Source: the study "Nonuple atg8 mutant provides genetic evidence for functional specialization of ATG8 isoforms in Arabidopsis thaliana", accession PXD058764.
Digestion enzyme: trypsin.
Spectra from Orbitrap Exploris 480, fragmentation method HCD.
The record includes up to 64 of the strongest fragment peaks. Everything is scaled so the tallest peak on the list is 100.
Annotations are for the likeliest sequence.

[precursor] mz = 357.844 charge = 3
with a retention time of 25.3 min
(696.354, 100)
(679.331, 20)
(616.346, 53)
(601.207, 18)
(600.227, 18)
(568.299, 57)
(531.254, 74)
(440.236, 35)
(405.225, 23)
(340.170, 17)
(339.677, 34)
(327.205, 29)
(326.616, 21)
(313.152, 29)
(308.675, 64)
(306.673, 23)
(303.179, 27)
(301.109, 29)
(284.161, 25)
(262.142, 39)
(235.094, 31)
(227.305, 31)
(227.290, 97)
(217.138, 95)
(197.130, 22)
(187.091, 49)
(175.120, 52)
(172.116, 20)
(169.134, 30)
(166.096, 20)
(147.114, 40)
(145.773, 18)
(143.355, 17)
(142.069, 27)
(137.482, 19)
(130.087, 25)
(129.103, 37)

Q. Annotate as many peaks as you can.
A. [(175.120, "y1"), (303.179, "y2"), (440.236, "y3"), (568.299, "y4"), (696.354, "y5"), (405.225, "y6 2+"), (679.331, "y5-NH3"), (340.170, "y5-NH3 2+"), (235.094, "a2")]

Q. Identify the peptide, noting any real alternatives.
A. MMIQQHQR
How sure: high, 99%
Alternatives: none

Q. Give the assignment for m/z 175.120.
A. m/z 175.120 represents y1, namely the last residue (R), charge 1+.

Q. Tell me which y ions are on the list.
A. y1, y2, y3, y4, y5 and y6.